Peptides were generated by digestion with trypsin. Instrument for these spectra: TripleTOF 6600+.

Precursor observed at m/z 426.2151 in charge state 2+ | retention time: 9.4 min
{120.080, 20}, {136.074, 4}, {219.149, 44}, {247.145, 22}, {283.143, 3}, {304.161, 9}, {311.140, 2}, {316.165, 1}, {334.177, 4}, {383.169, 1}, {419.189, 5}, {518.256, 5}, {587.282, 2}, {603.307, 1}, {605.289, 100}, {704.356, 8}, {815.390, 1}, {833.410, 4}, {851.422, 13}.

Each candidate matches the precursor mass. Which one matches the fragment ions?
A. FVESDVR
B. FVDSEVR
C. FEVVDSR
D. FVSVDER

Answer: D
b and y ion matches: 3 for A, 3 for B, 1 for C and 7 for D.

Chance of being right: 99%
Peak labels:
605.29 → y5
219.15 → a2
247.15 → b2
120.08 → Imm-F
851.42 → precursor
304.16 → y2
704.36 → y6
518.26 → y4
419.19 → y3
334.18 → b3
587.28 → y5-18
316.17 → b3-18